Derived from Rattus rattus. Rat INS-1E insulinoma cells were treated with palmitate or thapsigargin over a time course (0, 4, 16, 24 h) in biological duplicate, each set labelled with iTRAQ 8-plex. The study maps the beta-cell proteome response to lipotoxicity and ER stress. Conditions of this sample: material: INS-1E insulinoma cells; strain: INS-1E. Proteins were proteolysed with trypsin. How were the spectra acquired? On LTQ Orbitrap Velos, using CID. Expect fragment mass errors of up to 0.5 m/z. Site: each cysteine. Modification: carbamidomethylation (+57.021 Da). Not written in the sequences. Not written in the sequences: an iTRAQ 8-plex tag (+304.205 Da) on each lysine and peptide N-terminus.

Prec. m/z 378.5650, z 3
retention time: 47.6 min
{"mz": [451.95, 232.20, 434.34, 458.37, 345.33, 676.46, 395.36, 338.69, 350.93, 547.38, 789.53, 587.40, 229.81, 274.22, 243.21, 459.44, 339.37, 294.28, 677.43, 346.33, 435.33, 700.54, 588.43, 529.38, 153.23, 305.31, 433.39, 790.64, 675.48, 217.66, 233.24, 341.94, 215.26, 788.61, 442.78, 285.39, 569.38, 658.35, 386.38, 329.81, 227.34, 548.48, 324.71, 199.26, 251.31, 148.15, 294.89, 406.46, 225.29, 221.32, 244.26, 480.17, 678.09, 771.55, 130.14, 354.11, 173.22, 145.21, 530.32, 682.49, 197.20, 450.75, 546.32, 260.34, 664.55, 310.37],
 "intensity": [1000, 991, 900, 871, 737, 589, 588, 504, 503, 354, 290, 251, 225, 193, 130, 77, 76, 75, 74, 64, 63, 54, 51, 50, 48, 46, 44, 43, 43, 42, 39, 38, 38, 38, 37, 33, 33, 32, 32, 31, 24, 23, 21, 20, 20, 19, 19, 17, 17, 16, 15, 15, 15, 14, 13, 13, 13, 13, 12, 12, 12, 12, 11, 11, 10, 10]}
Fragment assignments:
232.20 → y(2) +GR
345.33 → y(3) +L
458.37 → y(4) +L
229.81 → y(4)++
587.40 → y(5) +E
294.28 → y(5)++
700.54 → y(6) +L
350.93 → y(6)++
434.34 → b(1) +E
547.38 → b(2) +L
274.22 → b(2)++
676.46 → b(3) +E
789.53 → b(4) +L
395.36 → b(4)++
451.95 → b(5)++ +L
569.38 → y(5)-H2O
529.38 → b(2)-H2O
435.33 → b(1) M+1
459.44 → y(4) M+1
530.32 → b(2)-H2O M+1
548.48 → b(2) M+1
588.43 → y(5) M+1
677.43 → b(3) M+1
790.64 → b(4) M+1
Putative IDs:
1. ELELLGR | 0.99
Modifications: only the fixed ones
Precursor mass error: -2.4 ppm
Share of listed intensity explained: 83%
Precursor neutral mass: 1132.673 Da
Stretches of unproven order: G6-R7